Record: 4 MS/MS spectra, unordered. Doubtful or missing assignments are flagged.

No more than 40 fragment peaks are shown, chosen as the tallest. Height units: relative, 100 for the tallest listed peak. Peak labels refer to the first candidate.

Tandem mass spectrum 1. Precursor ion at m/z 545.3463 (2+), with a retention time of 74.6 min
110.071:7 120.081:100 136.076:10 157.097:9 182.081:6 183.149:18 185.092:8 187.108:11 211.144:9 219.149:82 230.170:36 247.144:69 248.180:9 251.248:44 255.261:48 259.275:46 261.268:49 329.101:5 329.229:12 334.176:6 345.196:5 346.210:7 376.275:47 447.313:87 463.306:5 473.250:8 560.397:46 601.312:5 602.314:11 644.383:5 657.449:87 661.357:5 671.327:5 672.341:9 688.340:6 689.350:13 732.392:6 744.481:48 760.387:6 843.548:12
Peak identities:
  376.28 y1+ +K[TMT6plex]
  447.31 y2+ +A
  560.40 y3+ +L
  657.45 y4+ +P
  329.23 y4++
  744.48 y5+ +S
  843.55 y6+ +V
  247.14 b2+ +VF
  346.21 b3+ +V
  219.15 a2+
  157.10 SP-CO internal
  183.15 PL-CO internal
  185.09 SP internal
  187.11 VS internal
  211.14 PL internal
  334.18 FVS internal
  120.08 immonium F
  230.17 intact tag
Candidates:
  VFVSPLAK[TMT6plex]	99%
Modifications: a TMT 6/10/11-plex tag on K8
Error: -1.5 ppm
Matched intensity: 69%
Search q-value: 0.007
Protein's organism: Mus musculus

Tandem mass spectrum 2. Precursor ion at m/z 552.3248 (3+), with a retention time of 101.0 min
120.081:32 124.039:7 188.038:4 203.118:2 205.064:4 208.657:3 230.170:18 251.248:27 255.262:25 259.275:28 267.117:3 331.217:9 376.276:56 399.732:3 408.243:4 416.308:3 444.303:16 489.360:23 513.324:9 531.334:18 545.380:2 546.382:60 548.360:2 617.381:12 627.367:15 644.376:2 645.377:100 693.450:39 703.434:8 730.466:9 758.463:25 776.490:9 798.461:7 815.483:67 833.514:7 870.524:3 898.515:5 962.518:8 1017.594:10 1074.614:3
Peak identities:
  376.28 y1+ +K[TMT6plex]
  489.36 y2+ +I
  546.38 y3+ +G
  693.45 y4+ +F
  331.22 b1+ +[TMT6plex]-T
  444.30 b2+ +I
  531.33 b3+ +S
  645.38 b4+ +N
  758.46 b5+ +L
  815.48 b6+ +G
  962.52 b7+ +M[Oxidation]
  776.49 y5-CH4SO+
  833.51 y6-CH4SO+
  513.32 b3-H2O+
  627.37 b4-H2O+
  798.46 b6-NH3+
  898.52 b7-CH4SO+
  416.31 a2+
  617.38 a4+
  730.47 a5+
  205.06 GM[Oxidation] internal
  120.08 immonium F
  230.17 intact tag
Candidates:
  [TMT6plex]-TISNLGM[Oxidation]FGIK[TMT6plex]	99%
Modifications: a TMT 6/10/11-plex tag on the N-terminus, oxidation on M7 and a TMT 6/10/11-plex tag on K11
Error: -0.2 ppm
Matched intensity: 80%
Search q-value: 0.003
Protein's organism: Mus musculus

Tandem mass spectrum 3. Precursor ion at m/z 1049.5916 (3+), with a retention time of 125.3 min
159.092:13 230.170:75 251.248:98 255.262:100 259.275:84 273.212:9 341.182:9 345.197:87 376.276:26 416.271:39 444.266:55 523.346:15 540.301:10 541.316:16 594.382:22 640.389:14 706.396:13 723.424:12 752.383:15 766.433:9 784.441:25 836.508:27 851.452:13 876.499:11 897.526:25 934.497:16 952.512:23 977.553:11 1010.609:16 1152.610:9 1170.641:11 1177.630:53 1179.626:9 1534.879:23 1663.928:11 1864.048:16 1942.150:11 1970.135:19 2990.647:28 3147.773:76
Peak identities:
  376.28 y1+ +K[TMT6plex]
  523.35 y2+ +F
  594.38 y3+ +A
  723.42 y4+ +E
  836.51 y5+ +I
  1177.63 y8+ +PQ[Deamidated]D
  1534.88 y9+ +K[TMT6plex]
  1663.93 y10+ +E
  1864.05 y12+ +TV
  345.20 b1+ +[TMT6plex]-D
  444.27 b2+ +V
  541.32 b3+ +P
  640.39 b4+ +V
  784.44 b6+ +GS
  897.53 b7+ +I
  1010.61 b8+ +I
  1170.64 b9+ +C[Carbamidomethyl]
  1970.14 b14+
  706.40 y4-NH3+
  766.43 b6-H2O+
  416.27 a2+
  1942.15 a14+
  341.18 PVGS internal
  230.17 intact tag
Candidates:
  [TMT6plex]-DVPVGSIIC[Carbamidomethyl]ITVEK[TMT6plex]PQ[Deamidated]DIEAFK[TMT6plex]	70%

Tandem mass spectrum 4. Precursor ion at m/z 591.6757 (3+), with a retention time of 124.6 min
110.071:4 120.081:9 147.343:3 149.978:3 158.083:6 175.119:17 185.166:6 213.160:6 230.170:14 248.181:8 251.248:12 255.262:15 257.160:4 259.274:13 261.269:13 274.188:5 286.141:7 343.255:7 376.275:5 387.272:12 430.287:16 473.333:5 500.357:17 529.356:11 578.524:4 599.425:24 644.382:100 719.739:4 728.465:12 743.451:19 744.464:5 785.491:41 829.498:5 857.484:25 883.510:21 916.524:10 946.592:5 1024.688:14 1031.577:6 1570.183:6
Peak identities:
  175.12 y1+ +R
  274.19 y2+ +V
  387.27 y3+ +L
  500.36 y4+ +L
  599.43 y5+ +V
  728.47 y6+ +E
  785.49 y7+ +G
  916.52 y8+ +M
  343.26 b1+ +[TMT6plex]-L
  430.29 b2+ +S
  529.36 b3+ +V
  644.38 b4+ +D
  743.45 b5+ +V
  257.16 y2-NH3+
  185.17 VL-CO internal
  213.16 VL internal
  286.14 GEV internal
  230.17 intact tag
Candidates:
  [TMT6plex]-LSVDVNMGEVLLVR	99%
Modifications: a TMT 6/10/11-plex tag on the N-terminus
Error: -0.9 ppm
Matched intensity: 63%
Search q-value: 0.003
Protein's organism: Mus musculus

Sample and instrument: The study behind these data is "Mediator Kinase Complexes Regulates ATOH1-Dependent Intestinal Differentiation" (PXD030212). Species: Mus musculus. The study asks how the Mediator kinases CDK8 and CDK19 control intestinal secretory cell differentiation. Mouse small intestinal organoids lacking both kinases were compared with wild-type organoids by phospho-proteomics, and Mediator and SWI/SNF interactors were identified by immunoprecipitation (MED1, MED12, ARID1A, IgG controls). The one deposited run is a TMT-multiplexed mix of conditions. Conditions of this sample: material: small intestinal organoids. Proteins were digested with trypsin. Spectra were acquired on Orbitrap Exploris 480.